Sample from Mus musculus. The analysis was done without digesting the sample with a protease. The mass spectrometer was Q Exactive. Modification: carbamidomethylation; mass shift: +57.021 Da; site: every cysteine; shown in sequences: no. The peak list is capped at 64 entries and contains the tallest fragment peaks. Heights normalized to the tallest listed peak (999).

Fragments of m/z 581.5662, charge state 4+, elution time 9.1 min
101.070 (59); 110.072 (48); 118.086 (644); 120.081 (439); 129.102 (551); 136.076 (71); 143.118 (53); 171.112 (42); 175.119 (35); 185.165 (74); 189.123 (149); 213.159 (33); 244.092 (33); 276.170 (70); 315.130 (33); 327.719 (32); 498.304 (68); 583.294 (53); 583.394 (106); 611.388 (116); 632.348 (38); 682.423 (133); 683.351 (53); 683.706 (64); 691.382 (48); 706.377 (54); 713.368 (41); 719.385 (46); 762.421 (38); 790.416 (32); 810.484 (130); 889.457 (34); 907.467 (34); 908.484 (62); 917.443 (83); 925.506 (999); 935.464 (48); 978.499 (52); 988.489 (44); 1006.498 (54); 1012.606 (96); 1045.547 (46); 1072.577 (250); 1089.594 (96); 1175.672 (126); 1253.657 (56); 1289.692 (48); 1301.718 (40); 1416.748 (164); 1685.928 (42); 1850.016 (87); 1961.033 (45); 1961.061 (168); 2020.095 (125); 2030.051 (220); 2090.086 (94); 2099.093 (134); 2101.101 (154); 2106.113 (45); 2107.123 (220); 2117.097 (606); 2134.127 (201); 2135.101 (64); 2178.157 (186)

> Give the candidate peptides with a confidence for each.
- LVREIAQDFKTDLRFQSSAV: 99%

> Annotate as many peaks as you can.
101.070	imm Q
118.086	y1
120.081	imm F
171.112	y2-H2O
185.165	a2
189.123	y2
213.159	b2
244.092	int. QD
276.170	int. FK
315.130	int. AQD
498.304	b4
583.394	a5
611.388	b5
682.423	b6
810.484	b7
908.484	b8-NH3
925.506	b8
1072.577	b9
1301.718	b11
1416.748	b12
1685.928	b14
1961.061	b16
2107.123	a18
2117.097	b18-H2O
2135.101	b18

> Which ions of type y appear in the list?
y1 and y2.

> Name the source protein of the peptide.
Histone H3.1 (H3c1, P68433), residues 71 to 90; it is shared, with other genes numbering 5.